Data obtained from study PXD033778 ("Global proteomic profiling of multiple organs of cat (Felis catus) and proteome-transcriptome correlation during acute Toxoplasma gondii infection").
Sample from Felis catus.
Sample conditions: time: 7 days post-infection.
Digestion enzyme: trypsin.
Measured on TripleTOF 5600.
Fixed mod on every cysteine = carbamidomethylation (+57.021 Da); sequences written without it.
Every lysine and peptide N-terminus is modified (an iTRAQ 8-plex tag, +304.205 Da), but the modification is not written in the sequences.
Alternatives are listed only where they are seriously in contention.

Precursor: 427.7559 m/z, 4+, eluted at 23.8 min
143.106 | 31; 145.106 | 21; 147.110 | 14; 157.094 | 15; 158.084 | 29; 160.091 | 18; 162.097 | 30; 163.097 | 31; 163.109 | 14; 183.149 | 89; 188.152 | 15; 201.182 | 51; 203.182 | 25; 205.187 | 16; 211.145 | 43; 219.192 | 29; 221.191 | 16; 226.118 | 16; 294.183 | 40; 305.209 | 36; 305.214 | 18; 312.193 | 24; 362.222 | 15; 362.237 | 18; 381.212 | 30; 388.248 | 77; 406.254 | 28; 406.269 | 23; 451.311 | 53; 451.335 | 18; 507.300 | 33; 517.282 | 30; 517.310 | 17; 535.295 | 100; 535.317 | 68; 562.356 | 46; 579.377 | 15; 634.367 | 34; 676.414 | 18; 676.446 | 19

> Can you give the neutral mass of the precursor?
It is 1706.994 Da, since (m/z − 1.00728) × 4 gives that value.

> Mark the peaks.
535.295  b2
451.311  y1
305.209  whole tag
634.367  b3
507.300  a2
517.282  b2-H2O
406.254  b1
676.414  y3

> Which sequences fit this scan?
TEVPLTSPQK
Assignment confidence: 99%

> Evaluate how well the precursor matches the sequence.
Expected m/z 427.7580; deviation -4.9 ppm.

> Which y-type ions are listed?
y1 and y3.